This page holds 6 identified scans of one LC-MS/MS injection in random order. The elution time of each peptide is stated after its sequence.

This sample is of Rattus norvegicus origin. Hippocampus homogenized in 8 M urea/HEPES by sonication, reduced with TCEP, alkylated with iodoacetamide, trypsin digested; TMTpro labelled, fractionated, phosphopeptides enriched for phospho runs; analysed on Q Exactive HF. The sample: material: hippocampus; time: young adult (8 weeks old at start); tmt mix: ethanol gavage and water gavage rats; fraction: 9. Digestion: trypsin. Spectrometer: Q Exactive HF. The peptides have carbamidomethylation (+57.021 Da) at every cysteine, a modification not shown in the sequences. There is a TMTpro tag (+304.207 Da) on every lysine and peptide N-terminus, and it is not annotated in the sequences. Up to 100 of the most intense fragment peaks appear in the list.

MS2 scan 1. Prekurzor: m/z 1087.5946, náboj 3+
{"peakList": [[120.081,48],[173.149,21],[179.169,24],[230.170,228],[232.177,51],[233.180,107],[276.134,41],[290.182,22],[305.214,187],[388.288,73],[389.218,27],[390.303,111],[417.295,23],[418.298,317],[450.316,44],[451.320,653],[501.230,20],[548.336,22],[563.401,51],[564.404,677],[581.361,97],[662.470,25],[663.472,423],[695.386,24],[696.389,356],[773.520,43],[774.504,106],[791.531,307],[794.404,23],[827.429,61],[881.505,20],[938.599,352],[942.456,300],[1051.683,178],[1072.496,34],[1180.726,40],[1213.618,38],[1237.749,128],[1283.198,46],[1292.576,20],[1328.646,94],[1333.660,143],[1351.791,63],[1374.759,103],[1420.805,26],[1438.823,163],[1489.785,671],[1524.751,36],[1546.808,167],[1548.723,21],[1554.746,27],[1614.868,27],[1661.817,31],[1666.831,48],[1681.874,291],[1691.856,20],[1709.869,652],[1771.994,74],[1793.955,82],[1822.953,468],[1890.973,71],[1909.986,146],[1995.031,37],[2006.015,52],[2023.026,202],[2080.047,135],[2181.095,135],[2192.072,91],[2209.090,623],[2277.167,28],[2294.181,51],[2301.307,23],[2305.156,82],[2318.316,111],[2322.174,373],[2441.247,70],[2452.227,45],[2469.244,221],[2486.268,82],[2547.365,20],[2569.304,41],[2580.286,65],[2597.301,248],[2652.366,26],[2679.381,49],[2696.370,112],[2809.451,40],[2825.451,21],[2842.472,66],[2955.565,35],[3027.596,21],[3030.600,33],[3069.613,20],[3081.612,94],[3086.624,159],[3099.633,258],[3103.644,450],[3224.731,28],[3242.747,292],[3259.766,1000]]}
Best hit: IYDMDKDGYISNGELFQVLK
Probability: 99%
Matched peaks: 120.081 -> imm(F), 276.134 -> int FQ, 305.214 -> whole tag, 389.218 -> int LFQ, 390.303 -> a1, 418.298 -> b1, 451.320 -> y1, 548.336 -> int DK, 564.404 -> y2, 581.361 -> b2, 663.472 -> y3, 696.389 -> b3, 773.520 -> y4-H2O, 774.504 -> y4-NH3, 791.531 -> y4, 794.404 -> int DMDK, 827.429 -> b4, 938.599 -> y5, 942.456 -> b5, 1051.683 -> y6, 1180.726 -> y7, 1237.749 -> y8, 1283.198 -> y17++, 1351.791 -> y9, 1374.759 -> b6, 1420.805 -> y10-H2O, 1438.823 -> y10, 1489.785 -> b7, 1546.808 -> b8, 1681.874 -> a9, 1691.856 -> b9-H2O, 1709.869 -> b9, 1771.994 -> y13, 1822.953 -> b10, 1909.986 -> b11, 2006.015 -> b12-H2O, 2192.072 -> b14-H2O, 2301.307 -> y15-H2O, 2305.156 -> b15-H2O, 2452.227 -> b16-H2O, 2547.365 -> y17-H2O, 2580.286 -> b17-H2O, 2679.381 -> b18-H2O, 2825.451 -> y19-H2O
tR = 99.5 min

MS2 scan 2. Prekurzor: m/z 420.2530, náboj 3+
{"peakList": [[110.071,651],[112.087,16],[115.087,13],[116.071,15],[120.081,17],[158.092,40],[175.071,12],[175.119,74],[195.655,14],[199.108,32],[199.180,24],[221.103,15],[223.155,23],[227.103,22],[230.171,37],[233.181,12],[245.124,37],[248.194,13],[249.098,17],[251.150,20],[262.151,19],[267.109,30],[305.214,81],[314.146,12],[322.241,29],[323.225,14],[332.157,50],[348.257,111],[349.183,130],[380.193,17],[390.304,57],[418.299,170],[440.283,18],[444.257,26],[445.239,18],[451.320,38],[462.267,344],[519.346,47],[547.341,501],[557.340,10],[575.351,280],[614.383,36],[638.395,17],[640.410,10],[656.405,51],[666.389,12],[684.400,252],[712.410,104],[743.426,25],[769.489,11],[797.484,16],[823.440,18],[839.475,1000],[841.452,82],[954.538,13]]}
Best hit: IEHLISSR
Probability: 99%
Matched peaks: 110.071 -> imm(H), 112.087 -> imm(R-NH3), 158.092 -> y1-NH3, 175.071 -> int SS, 175.119 -> y1, 223.155 -> int HL-CO, 245.124 -> y2-NH3, 249.098 -> int EH-H2O, 251.150 -> int HL, 262.151 -> y2, 267.109 -> int EH, 305.214 -> whole tag, 332.157 -> y3-NH3, 349.183 -> y3, 380.193 -> int EHL, 390.304 -> a1, 418.299 -> b1, 444.257 -> y4-H2O, 445.239 -> y4-NH3, 462.267 -> y4, 519.346 -> a2, 547.341 -> b2, 557.340 -> y5-H2O, 575.351 -> y5, 656.405 -> a3, 666.389 -> b3-H2O, 684.400 -> b3, 712.410 -> y6, 769.489 -> a4, 797.484 -> b4, 823.440 -> y7-H2O, 841.452 -> y7
tR = 51.9 min

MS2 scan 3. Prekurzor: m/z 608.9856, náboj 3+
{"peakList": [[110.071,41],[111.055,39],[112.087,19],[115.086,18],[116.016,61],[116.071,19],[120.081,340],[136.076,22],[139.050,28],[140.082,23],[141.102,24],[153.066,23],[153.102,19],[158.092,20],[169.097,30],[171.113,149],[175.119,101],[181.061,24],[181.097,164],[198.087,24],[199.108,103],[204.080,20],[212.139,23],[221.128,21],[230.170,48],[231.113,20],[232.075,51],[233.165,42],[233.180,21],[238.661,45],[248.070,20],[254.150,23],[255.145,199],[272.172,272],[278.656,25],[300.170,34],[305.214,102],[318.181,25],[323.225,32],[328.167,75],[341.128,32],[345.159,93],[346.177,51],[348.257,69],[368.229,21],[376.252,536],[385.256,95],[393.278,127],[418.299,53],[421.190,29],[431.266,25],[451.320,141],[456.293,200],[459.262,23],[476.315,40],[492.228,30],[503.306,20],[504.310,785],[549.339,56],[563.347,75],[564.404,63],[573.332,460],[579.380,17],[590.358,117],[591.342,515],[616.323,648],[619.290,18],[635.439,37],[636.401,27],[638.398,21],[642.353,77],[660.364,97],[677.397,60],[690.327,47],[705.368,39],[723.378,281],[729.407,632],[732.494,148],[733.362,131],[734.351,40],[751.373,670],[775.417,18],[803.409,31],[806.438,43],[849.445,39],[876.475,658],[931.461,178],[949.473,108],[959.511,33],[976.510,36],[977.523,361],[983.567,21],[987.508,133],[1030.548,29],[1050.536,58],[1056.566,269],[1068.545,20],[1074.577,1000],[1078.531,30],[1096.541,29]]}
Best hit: AQSCPTFLCALPR
Probability: 99%
Matched peaks: 112.087 -> imm(R-NH3), 120.081 -> imm(F), 158.092 -> y1-NH3, 171.113 -> int PT-CO, 175.119 -> y1, 181.097 -> int PT-H2O, 199.108 -> int PT, 204.080 -> int CA-CO, 232.075 -> int CA, 248.070 -> int SC, 255.145 -> y2-NH3, 272.172 -> y2, 305.214 -> whole tag, 328.167 -> int PTF-H2O, 345.159 -> int LCA, 346.177 -> int PTF, 348.257 -> a1, 368.229 -> y3-NH3, 376.252 -> b1, 385.256 -> y3, 421.190 -> int FLC, 456.293 -> y4, 459.262 -> int PTFL, 476.315 -> a2, 492.228 -> int FLCA, 504.310 -> b2, 563.347 -> a3, 573.332 -> b3-H2O, 591.342 -> b3, 616.323 -> y5, 619.290 -> int PTFLC, 690.327 -> int PTFLCA, 723.378 -> a4, 729.407 -> y6, 733.362 -> b4-H2O, 734.351 -> b4-NH3, 751.373 -> b4, 876.475 -> y7, 931.461 -> b6-H2O, 949.473 -> b6, 959.511 -> y8-H2O, 977.523 -> y8, 1056.566 -> y9-H2O, 1068.545 -> a7, 1074.577 -> y9, 1078.531 -> b7-H2O, 1096.541 -> b7
Apparently also in the isolation window: IMQETSVPALK [z=3] - 451.320 -> y1, 549.339 -> b2, 564.404 -> y2, 635.439 -> y3, 677.397 -> b3, 732.494 -> y4, 806.438 -> b4
tR = 81.8 min

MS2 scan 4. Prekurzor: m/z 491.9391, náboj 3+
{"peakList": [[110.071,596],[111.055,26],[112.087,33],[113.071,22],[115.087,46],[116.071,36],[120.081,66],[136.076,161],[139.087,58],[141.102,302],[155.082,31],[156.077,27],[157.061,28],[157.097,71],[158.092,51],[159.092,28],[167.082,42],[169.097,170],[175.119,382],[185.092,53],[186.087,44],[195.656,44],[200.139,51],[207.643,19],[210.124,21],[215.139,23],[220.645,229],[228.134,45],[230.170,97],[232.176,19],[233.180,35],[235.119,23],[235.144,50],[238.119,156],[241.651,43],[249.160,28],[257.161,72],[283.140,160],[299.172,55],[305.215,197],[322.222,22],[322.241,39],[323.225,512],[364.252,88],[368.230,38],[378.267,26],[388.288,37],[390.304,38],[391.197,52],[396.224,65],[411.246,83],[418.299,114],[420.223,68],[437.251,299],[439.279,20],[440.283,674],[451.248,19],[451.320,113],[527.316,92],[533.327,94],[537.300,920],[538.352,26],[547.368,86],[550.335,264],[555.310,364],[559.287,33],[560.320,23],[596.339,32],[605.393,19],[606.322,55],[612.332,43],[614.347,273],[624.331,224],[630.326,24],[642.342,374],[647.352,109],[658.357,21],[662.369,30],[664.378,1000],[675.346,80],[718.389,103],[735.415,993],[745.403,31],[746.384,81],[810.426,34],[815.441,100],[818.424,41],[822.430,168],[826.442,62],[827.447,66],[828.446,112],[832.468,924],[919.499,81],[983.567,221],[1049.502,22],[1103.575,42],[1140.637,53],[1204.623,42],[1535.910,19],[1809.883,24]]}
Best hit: YSSPANLYVR
Probability: 99%
Matched peaks: 112.087 -> imm(R-NH3), 136.076 -> imm(Y), 141.102 -> int PA-CO, 157.097 -> int SP-CO, 158.092 -> y1-NH3, 167.082 -> int SP-H2O, 169.097 -> int PA, 175.119 -> y1, 185.092 -> int SP, 186.087 -> int AN, 200.139 -> int NL-CO, 228.134 -> int NL, 257.161 -> y2-NH3, 283.140 -> int PAN, 299.172 -> int ANL, 305.215 -> whole tag, 391.197 -> int NLY, 396.224 -> int PANL, 420.223 -> y3-NH3, 437.251 -> y3, 440.283 -> a1, 451.248 -> y8-H2O++, 527.316 -> a2, 537.300 -> b2-H2O, 550.335 -> y4, 555.310 -> b2, 559.287 -> int PANLY, 614.347 -> a3, 624.331 -> b3-H2O, 642.342 -> b3, 647.352 -> y5-NH3, 658.357 -> int PANLYV, 664.378 -> y5, 718.389 -> y6-NH3, 735.415 -> y6, 810.426 -> b5, 815.441 -> y7-NH3, 832.468 -> y7, 919.499 -> y8
tR = 45.8 min

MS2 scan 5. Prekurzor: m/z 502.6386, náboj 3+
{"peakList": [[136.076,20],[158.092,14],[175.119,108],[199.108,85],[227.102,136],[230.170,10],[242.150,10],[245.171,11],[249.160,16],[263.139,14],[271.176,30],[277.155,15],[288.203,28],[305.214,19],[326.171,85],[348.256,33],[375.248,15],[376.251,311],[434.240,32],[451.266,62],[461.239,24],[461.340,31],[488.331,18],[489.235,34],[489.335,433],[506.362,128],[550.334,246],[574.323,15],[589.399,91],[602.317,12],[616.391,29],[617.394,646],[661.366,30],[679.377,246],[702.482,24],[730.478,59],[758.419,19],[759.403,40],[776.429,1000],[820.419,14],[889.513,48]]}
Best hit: ALQIPEVYLR
Probability: 99%
Matched peaks: 136.076 -> imm(Y), 158.092 -> y1-NH3, 175.119 -> y1, 199.108 -> int PE-CO, 227.102 -> int PE, 242.150 -> int LQ, 249.160 -> int YL-CO, 263.139 -> int VY, 271.176 -> y2-NH3, 277.155 -> int YL, 288.203 -> y2, 305.214 -> whole tag, 326.171 -> int PEV, 348.256 -> a1, 376.251 -> b1, 434.240 -> y3-NH3, 451.266 -> y3, 461.340 -> a2, 489.235 -> int PEVY, 489.335 -> b2, 550.334 -> y4, 589.399 -> a3, 602.317 -> int PEVYL, 617.394 -> b3, 661.366 -> y5-H2O, 679.377 -> y5, 702.482 -> a4, 730.478 -> b4, 758.419 -> y6-H2O, 759.403 -> y6-NH3, 776.429 -> y6, 889.513 -> y7
tR = 91.5 min

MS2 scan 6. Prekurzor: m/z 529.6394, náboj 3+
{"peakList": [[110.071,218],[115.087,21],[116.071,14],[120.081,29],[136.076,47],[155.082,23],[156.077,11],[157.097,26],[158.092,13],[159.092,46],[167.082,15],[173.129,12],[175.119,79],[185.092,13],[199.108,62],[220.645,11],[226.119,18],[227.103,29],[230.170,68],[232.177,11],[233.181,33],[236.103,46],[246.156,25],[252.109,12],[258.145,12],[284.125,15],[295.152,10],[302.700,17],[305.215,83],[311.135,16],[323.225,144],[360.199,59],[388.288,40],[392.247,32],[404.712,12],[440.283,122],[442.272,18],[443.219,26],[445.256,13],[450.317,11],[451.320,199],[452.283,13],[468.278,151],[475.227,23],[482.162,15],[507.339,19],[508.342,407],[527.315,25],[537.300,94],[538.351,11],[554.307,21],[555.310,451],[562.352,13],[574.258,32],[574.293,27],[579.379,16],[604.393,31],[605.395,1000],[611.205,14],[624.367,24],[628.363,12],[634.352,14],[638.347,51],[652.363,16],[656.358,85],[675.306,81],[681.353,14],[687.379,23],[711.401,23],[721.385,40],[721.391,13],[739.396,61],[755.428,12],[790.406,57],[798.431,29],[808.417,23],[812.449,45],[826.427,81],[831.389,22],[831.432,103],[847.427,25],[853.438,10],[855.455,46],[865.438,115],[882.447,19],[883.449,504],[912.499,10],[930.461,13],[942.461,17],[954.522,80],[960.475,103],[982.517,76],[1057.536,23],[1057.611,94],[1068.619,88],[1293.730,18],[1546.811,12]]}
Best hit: YSPSSGVPGK
Probability: 99%
Matched peaks: 136.076 -> imm(Y), 155.082 -> int PG, 157.097 -> int GV, 167.082 -> int SP-H2O, 185.092 -> int SP, 305.215 -> whole tag, 440.283 -> a1, 451.320 -> y1, 468.278 -> b1, 508.342 -> y2, 527.315 -> a2, 537.300 -> b2-H2O, 555.310 -> b2, 605.395 -> y3, 624.367 -> a3, 634.352 -> b3-H2O, 652.363 -> b3, 711.401 -> a4, 721.385 -> b4-H2O, 739.396 -> b4, 798.431 -> a5, 808.417 -> b5-H2O, 826.427 -> b5, 855.455 -> a6, 865.438 -> b6-H2O, 883.449 -> b6, 954.522 -> a7, 982.517 -> b7
Apparently also in the isolation window: SYTVGVTMMHR [z=3] - 175.119 -> y1, 443.219 -> y3, 574.258 -> y4, 656.358 -> b3, 675.306 -> y5, 755.428 -> b4, 812.449 -> b5, 930.461 -> y8
tR = 53.5 min